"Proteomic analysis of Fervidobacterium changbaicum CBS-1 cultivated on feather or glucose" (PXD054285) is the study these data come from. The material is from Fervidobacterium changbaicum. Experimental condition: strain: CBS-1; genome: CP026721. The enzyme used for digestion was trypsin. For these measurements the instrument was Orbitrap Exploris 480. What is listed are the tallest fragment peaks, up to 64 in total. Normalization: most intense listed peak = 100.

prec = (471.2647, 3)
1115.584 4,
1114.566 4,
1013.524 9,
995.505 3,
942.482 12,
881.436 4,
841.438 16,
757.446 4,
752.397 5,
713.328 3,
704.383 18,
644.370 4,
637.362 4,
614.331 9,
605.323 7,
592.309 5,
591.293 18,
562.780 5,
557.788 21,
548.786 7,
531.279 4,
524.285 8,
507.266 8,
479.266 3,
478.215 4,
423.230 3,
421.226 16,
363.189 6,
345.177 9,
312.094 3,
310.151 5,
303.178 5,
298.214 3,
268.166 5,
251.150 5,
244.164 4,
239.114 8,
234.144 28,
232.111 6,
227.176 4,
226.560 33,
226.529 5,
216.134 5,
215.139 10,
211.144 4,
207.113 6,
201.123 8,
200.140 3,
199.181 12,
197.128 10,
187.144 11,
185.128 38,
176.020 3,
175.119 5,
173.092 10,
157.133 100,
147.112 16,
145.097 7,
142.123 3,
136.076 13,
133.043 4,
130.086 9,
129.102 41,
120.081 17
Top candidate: ALLTATHLLDESK - confident, 99%
Modified residues: none
Chemical formula: C62H106N16O21
Precursor mass error: +0.3 ppm
Matched intensity: 72%
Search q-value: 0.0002
Protein: Dihydrolipoyl dehydrogenase (lpdA, A0ABX5QR84)
Protein positions: 50-62
Protein's organism: Fervidobacterium changbaicum
Measured neutral mass: 1410.772 Da
Order not shown by the fragments: A1-L2
Fragment assignments: 129.102 y1-18, 130.086 y1-17, 147.112 y1, 157.133 a2, 173.092 y3-18^2+, 185.128 b2, 187.144 internal LT-28, 197.128 internal LT-18, 199.181 internal LL-28, 215.139 internal LT, 216.134 y2-18, 227.176 internal LL, 234.144 y2, 239.114 internal TH, 251.150 internal HL, 298.214 b3, 310.151 internal ATH, 345.177 y3-18, 363.189 y3, 421.226 y7^2+, 478.215 y4, 507.266 y9^2+, 548.786 y10-18^2+, 557.788 y10^2+, 591.293 y5, 605.323 y11-18^2+, 614.331 y11^2+, 704.383 y6, 841.438 y7, 942.482 y8, 995.505 y9-18, 1013.524 y9, 1114.566 y10